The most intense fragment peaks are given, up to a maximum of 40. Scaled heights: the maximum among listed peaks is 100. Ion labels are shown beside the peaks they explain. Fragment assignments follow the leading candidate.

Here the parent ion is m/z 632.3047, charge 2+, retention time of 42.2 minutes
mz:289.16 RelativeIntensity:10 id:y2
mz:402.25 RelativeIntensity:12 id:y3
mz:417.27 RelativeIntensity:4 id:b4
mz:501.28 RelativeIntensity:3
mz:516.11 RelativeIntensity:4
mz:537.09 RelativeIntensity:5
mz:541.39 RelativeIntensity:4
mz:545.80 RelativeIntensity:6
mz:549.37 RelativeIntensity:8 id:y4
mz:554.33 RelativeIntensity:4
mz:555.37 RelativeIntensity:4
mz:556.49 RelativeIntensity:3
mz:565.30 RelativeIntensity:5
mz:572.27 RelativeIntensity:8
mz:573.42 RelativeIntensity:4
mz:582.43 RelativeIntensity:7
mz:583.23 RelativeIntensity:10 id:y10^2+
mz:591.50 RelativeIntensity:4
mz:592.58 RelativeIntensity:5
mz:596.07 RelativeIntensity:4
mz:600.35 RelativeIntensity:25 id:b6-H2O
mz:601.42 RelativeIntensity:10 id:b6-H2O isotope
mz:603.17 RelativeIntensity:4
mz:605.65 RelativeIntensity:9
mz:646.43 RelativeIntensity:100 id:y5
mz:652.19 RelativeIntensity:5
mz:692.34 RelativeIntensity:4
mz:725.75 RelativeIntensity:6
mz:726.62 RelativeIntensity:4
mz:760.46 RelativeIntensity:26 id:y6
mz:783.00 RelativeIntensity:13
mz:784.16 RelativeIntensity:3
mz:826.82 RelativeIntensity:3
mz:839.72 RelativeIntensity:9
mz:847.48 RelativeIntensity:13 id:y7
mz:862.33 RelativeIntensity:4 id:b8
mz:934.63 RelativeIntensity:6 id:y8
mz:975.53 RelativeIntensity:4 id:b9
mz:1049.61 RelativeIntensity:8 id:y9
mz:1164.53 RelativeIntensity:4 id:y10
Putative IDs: {"VS[+27.9949]DSSNPFLNR": "75%", "[+27.9949]-VSDSSNPFLNR": "10%"}
Observed mass: 1262.595 Da

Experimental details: The study's record names Mus musculus and Rattus norvegicus. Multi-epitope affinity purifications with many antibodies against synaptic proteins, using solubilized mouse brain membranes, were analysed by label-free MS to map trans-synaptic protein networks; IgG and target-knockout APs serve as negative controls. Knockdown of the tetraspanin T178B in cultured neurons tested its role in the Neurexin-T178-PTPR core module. Sample details: material: brain membrane fraction; treatment: affinity purification with anti-NRX1-3; method: Orbitrap Elite, CID top10. Digested with trypsin. Precursor fragmentation: CID. Fragment masses are of low resolution, good to about 0.5 m/z.